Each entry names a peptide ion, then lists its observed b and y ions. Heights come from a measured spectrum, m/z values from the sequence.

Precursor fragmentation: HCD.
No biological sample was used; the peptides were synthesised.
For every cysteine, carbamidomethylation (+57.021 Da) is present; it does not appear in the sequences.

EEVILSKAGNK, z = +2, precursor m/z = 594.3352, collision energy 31
147.113[10] <y_1>; 259.092[65] <b_2>; 261.156[4] <y_2>; 318.177[8] <y_3>; 358.161[46] <b_3>;
359.216[4] <y_7 2+>; 389.214[15] <y_4>; 415.758[15] <y_8 2+>; 465.293[23] <y_9 2+>; 471.245[14] <b_4>;
517.309[12] <y_5>; 529.814[7] <y_10 2+>; 584.329[3] <b_5>; 604.341[67] <y_6>; 671.361[2] <b_6>;
717.425[100] <y_7>; 830.509[64] <y_8>; 870.493[2] <b_8>; 929.578[27] <y_9>; 1041.557[2] <b_10>

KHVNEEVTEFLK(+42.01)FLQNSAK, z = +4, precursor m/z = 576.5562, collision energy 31
147.113[21] <y_1>; 218.150[2] <y_2>; 305.182[8] <y_3>; 365.230[4] <b_3>; 369.182[10] <b_6 2+>;
418.717[3] <b_7 2+>; 419.225[20] <y_4>; 469.241[12] <b_8 2+>; 489.274[11] <y_8 2+>; 533.762[41] <b_9 2+>;
545.816[4] <y_9 2+>; 547.283[36] <y_5>; 607.296[39] <b_10 2+>; 608.315[4] <b_5>; 660.367[62] <y_6>;
663.838[16] <b_11 2+>; 737.358[16] <b_6>; 748.891[12] <b_12 2+>; 807.436[100] <y_7>; 836.426[19] <b_7>;
937.474[5] <b_8>; 977.541[30] <y_8>; 1066.516[38] <b_9>; 1213.585[26] <b_10>; 1326.669[4] <b_11>

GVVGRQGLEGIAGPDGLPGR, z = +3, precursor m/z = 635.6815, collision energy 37
157.097[7] <b_2>; 175.119[10] <y_1>; 232.140[2] <y_2>; 256.166[2] <b_3>; 299.177[2] <b_6 2+>;
329.193[59] <y_3>; 356.193[37] <y_7 2+>; 384.704[6] <y_8 2+>; 442.277[7] <y_4>; 448.751[2] <b_9 2+>;
469.288[5] <b_5>; 477.262[5] <b_10 2+>; 499.299[100] <y_5>; 614.326[41] <y_6>; 654.368[6] <b_7>;
711.378[44] <y_7>; 767.452[9] <b_8>; 768.400[66] <y_8>; 825.440[9] <y_17 2+>; 839.437[53] <y_9>;
874.974[6] <y_18 2+>; 896.495[17] <b_9>; 952.521[2] <y_10>; 953.516[72] <b_10>; 1009.543[5] <y_11>;
1066.600[11] <b_11>; 1137.637[7] <b_12>; 1194.659[12] <b_13>

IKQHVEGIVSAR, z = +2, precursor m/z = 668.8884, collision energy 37
175.119[22] <y_1>; 242.186[17] <b_2>; 246.156[4] <y_2>; 333.188[10] <y_3>; 370.245[18] <b_3>;
432.257[15] <y_4>; 484.270[28] <y_9 2+>; 507.304[6] <b_4>; 545.341[4] <y_5>; 548.299[3] <y_10 2+>;
602.362[45] <y_6>; 606.372[4] <b_5>; 612.346[13] <y_11 2+>; 731.405[100] <y_7>; 735.415[2] <b_6>;
830.473[89] <y_8>; 967.532[72] <y_9>; 1095.591[25] <y_10>

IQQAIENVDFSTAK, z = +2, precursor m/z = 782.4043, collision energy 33
147.113[9] <y_1>; 218.150[11] <y_2>; 242.150[100] <b_2>; 319.198[16] <y_3>; 370.208[44] <b_3>;
406.230[32] <y_4>; 441.246[32] <b_4>; 553.298[43] <y_5>; 668.325[43] <y_6>; 683.372[2] <b_6>;
767.393[21] <y_7>; 881.436[43] <y_8>; 1010.479[76] <y_9>; 1123.563[55] <y_10>; 1194.600[54] <y_11>;
1322.659[39] <y_12>

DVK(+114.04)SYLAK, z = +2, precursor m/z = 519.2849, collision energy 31
147.113[25] <y_1>; 215.103[19] <b_2>; 218.150[33] <y_2>; 331.234[15] <y_3>; 412.237[29] <y_6 2+>;
457.241[22] <b_3>; 461.771[21] <y_7 2+>; 494.297[16] <y_4>; 544.273[1] <b_4>; 581.329[93] <y_5>;
707.336[2] <b_5>; 820.420[2] <b_6>; 823.467[100] <y_6>; 891.457[2] <b_7>; 922.536[2] <y_7>